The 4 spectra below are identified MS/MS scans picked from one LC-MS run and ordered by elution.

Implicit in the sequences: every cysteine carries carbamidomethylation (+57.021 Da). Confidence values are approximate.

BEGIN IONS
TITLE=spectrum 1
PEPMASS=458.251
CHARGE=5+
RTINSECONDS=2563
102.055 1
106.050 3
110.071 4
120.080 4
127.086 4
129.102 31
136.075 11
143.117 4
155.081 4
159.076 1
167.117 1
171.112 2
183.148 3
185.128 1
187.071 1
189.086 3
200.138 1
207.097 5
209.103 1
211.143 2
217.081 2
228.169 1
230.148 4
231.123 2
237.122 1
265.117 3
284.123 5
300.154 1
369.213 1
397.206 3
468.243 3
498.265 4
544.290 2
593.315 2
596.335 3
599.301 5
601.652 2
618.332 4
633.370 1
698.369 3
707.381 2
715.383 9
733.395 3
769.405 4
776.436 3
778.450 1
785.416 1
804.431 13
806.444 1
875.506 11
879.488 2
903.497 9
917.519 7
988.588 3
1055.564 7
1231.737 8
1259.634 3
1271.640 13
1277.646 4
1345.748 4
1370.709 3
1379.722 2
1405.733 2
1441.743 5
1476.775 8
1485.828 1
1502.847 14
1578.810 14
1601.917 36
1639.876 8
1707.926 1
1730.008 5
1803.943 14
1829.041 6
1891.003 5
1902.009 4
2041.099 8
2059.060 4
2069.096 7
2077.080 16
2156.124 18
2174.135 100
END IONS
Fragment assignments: 106.050 y1 +S, 207.097 y2 +T, 599.301 y5 +TKY, 300.154 y5^2, 698.369 y6 +V, 769.405 y7 +A, 1055.564 y10 +GTK, 1271.640 y12 +SE, 1370.709 y13 +V, 1441.743 y14 +A, 1578.810 y15 +H, 593.315 y17^3 +AK, 1891.003 y18 +L, 2077.080 y20 +GE, 2174.135 y21 +P, 211.143 b2 +LP, 397.206 b4 +GE, 917.519 b9, 189.086 y2-18, 879.488 y8-18, 2059.060 y20-18, 2156.124 y21-18, 183.148 a2, 369.213 a4, 127.086 internal PG-28, 143.117 internal AV-28, 155.081 internal PG, 159.076 internal GT, 171.112 internal AV, 185.128 internal LA, 187.071 internal GE, 200.138 internal AK, 209.103 internal HA, 217.081 internal SE, 230.148 internal TK, 237.122 internal YT-28, 265.117 internal YT, 284.123 internal PGE, 468.243 internal PGELA, 596.335 internal PGELAK, 102.055 immonium E, 110.071 immonium H, 136.075 immonium Y
Match: LPGELAKHAVSEGTKAVTKYTS
Confidence: near certain
Modified residues: none; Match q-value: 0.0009; Order taken from the database: G3-E4, A6-K7, S11-E12, G13-K15, T18-Y20

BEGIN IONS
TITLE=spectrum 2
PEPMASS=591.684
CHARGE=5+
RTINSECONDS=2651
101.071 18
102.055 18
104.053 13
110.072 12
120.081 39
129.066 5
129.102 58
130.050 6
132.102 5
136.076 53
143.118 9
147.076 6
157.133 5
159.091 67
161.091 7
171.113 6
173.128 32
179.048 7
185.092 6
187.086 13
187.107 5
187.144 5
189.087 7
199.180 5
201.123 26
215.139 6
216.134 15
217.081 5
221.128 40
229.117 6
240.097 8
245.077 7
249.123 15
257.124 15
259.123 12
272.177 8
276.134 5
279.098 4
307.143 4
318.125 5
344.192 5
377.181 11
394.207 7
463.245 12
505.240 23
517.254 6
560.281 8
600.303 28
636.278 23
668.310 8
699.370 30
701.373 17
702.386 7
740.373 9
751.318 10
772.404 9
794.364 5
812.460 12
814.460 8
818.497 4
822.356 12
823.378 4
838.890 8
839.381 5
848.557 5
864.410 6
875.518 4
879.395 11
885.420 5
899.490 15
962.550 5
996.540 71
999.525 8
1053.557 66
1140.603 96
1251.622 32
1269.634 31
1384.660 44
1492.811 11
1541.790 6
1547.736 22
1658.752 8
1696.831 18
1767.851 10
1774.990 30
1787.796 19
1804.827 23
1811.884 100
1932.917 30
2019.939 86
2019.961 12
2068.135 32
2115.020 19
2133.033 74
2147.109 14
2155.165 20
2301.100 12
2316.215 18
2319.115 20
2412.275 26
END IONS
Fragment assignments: 179.048 y1 +C, 307.143 y2 +K, 463.245 y3 +R, 600.303 y4 +H, 699.370 y5 +V, 812.460 y6 +I, 899.490 y7 +S, 996.540 y8 +P, 1053.557 y9 +G, 1140.603 y10 +S, 1269.634 y11 +E, 1384.660 y12 +D, 1547.736 y13 +Y, 838.890 y14^2 +E, 1804.827 y15 +Q, 1932.917 y16 +K, 2019.961 y17 +S, 2133.033 y18 +I, 2319.115 y19 +W, 249.123 b2 +TF, 377.181 b3 +Q, 505.240 b4 +Q, 636.278 b5 +M, 822.356 b6 +W, 1251.622 y11-18, 1658.752 y14-18, 1787.796 y15-17, 2115.020 y18-18, 2301.100 y19-18, 221.128 a2, 794.364 a6, 173.128 internal IS-28, 185.092 internal PS, 189.087 internal ES-28, 201.123 internal IS, 216.134 internal SK, 217.081 internal ES, 245.077 internal DE, 257.124 internal QQ, 276.134 internal FQ, 279.098 internal YD, 318.125 internal MW, 344.192 internal SKQ, 101.071 immonium Q, 102.055 immonium E, 104.053 immonium M, 110.072 immonium H, 120.081 immonium F, 136.076 immonium Y, 159.091 immonium W
Match: TFQQMWISKQEYDESGPSIVHRKC
Confidence: near certain
Modified residues: only the fixed ones; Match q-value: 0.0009; Order taken from the database: T1-F2

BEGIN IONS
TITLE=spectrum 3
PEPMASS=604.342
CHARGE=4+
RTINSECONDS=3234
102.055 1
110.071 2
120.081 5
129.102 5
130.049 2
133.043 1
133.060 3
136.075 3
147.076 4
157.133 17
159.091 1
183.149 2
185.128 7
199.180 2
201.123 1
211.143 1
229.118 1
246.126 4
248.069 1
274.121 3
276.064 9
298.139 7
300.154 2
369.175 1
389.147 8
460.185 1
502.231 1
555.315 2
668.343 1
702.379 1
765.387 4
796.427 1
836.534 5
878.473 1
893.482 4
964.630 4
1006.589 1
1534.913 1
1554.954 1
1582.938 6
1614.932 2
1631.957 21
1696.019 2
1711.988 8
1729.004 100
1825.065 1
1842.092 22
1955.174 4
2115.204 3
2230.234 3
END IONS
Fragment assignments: 147.076 y1 +Q, 836.534 y7, 964.630 y8 +K, 1534.913 y13, 1631.957 y14 +P, 1729.004 y15 +P, 1842.092 y16 +L, 1955.174 y17 +I, 2115.204 y18 +C, 2230.234 y19 +D, 185.128 b2 +AL, 300.154 b3 +D, 460.185 b4 +C, 130.049 y1-17, 1614.932 y14-17, 1711.988 y15-17, 1825.065 y16-17, 668.343 b6-18, 157.133 a2, 183.149 internal LP-28, 201.123 internal LD-28, 211.143 internal LP, 229.118 internal LD, 246.126 internal CI-28, 248.069 internal DC-28, 274.121 internal CI, 276.064 internal DC, 389.147 internal LDC, 502.231 internal LDCI, 133.043 immonium C(cam)
Match: ALDCILPPTRPTDKPLRLPLQ
Confidence: very likely
Modified residues: only the fixed ones; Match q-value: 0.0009; Protein's organism: Mus musculus; Order taken from the database: A1-L2, T9-D13, P15-L20

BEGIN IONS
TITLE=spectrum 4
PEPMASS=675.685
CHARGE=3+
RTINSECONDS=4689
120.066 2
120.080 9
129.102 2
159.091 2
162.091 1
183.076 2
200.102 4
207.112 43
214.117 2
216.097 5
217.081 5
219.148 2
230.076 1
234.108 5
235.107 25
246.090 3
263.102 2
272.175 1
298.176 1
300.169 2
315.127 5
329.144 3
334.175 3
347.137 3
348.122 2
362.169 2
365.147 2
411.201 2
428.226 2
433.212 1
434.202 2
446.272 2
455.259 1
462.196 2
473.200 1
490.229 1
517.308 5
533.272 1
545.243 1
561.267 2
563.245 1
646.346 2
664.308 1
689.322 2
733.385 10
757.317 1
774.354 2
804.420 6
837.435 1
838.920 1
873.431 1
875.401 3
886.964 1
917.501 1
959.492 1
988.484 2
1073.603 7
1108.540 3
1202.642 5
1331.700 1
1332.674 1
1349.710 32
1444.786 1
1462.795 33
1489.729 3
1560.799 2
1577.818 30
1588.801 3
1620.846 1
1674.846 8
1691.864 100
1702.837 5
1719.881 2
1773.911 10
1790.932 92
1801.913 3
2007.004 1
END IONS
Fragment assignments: 446.272 y4, 517.308 y5 +A, 646.346 y6 +E, 733.385 y7 +S, 804.420 y8 +A, 917.501 y9 +I, 1073.603 y10 +R, 1202.642 y11 +E, 1349.710 y12 +F, 1462.795 y13 +I, 1577.818 y14 +D, 1691.864 y15 +N, 1790.932 y16 +V, 235.107 b2 +SF, 334.175 b3 +V, 563.245 b5 +ND, 1108.540 b9, 1331.700 y12-18, 1332.674 y12-17, 1444.786 y13-18, 1560.799 y14-17, 1674.846 y15-17, 837.435 y15-18^2, 1773.911 y16-17, 886.964 y16-18^2, 959.492 b17-18^2, 207.112 a2, 214.117 internal VN, 217.081 internal SE, 230.076 internal ND, 329.144 internal VND, 490.229 internal NDIF, 120.080 immonium F
Match: SFVNDIFERIASEASRLA
Confidence: near certain
Modified residues: none; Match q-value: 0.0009; Order taken from the database: S1-F2, S15-A18

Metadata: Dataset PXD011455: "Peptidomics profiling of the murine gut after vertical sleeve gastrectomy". The sample under study is from Mus musculus. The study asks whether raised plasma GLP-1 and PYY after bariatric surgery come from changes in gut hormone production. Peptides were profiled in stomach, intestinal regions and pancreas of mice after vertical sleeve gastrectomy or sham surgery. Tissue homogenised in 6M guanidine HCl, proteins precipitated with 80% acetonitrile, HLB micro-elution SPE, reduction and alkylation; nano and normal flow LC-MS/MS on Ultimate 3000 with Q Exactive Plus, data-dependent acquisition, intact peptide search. Conditions of this sample: extract: 80% acetonitrile supernatant, HLB solid phase extraction, reduced and alkylated peptides. Enzyme field: none; sample not digested.